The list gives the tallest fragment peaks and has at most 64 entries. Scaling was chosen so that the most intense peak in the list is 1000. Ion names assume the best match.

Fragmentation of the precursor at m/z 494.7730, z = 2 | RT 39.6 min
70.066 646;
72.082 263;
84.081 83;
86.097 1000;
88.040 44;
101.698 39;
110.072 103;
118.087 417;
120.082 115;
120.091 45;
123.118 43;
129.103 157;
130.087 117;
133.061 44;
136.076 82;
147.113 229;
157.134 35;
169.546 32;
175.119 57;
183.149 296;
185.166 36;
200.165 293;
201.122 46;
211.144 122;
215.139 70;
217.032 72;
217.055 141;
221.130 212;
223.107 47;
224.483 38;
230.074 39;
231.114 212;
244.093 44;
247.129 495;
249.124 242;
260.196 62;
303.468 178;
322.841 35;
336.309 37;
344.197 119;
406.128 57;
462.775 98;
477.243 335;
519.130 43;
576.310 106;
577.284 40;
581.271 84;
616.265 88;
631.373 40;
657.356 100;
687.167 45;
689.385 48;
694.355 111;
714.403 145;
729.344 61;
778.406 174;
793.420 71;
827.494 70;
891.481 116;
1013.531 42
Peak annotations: L/I immonium = 86.097, P immonium = 70.066, a2 = 183.149, y1 = 147.113, y6 = 778.406, y1-H2O = 129.103, y6-CH4SO = 714.403, b2 = 211.144, y1-NH3 = 130.087, y7 = 891.481, p-CH4SO^2 = 462.775, b5 = 616.265, K-NH3 immonium = 84.081, y2 = 260.196, b6 = 729.344, internal M[Oxidation]EE = 406.128, y5 = 631.373
Proposed sequence: PLM[Oxidation]EELLK
Conf.: high, 99%
Precursor error: +0.4 ppm
Intensity explained: 42%
Bond coverage: 6 of 7
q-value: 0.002
Protein's organism: Drosophila melanogaster
Measured neutral mass: 987.531 Da

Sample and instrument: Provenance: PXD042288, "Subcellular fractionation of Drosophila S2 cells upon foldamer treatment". The sample was obtained from Drosophila melanogaster. Experimental condition: material: cultured cells; medium: Schneider's Drosophila medium; time: 48 h. The peptides come from proteins digested with trypsin. Fragment spectra were generated by HCD and measured on Q Exactive HF.